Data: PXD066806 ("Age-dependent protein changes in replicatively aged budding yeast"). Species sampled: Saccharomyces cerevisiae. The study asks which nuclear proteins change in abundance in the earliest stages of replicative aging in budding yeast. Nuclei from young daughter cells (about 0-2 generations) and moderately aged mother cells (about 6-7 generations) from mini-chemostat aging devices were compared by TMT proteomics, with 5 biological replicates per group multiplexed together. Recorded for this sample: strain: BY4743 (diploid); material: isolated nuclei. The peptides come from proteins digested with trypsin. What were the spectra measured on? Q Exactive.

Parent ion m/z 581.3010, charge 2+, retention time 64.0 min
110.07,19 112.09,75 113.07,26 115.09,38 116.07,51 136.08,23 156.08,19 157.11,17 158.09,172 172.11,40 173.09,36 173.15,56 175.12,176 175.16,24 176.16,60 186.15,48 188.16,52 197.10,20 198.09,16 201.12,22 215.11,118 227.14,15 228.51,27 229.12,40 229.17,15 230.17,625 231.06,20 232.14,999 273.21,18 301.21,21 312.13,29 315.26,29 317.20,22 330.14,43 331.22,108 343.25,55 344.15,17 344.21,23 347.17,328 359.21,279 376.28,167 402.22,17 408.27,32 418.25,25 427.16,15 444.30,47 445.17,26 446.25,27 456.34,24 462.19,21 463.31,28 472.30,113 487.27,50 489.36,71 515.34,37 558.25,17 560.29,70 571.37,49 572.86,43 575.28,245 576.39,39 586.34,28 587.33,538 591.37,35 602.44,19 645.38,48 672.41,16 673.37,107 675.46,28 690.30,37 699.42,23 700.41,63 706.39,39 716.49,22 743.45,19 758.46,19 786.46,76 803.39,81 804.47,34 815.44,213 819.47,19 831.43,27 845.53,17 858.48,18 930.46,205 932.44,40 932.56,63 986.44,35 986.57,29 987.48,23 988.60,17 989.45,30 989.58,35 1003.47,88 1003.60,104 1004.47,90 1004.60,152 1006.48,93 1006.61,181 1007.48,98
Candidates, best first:
1. [TMT6plex]-EIDIDDGR [near certain, 99%]
Molecular formula: C45[13C]4H81N12[15N]O19 | Precursor mass error: -0.2 ppm | Explained intensity: 60% | Bonds covered: 7 of 7 | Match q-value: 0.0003 | Protein's organism: Saccharomyces cerevisiae | Measured neutral mass: 1160.587 Da | Residues the ladder does not order: none
Annotated peaks:
112.09,imm. R-NH3
157.11,y1-H2O
158.09,y1-NH3
175.12,y1
201.12,int. ID-CO
215.11,y2-NH3
229.12,int. ID
230.17,cleaved tag
231.06,int. DD
232.14,y2
330.14,y3-NH3
331.22,a1
344.15,int. DID
347.17,y3
359.21,b1
444.30,a2
445.17,y4-NH3
462.19,y4
472.30,b2
558.25,y5-NH3
575.28,y5
587.33,b3
672.41,a4
690.30,y6
700.41,b4
803.39,y7
815.44,b5
930.46,b6
987.48,b7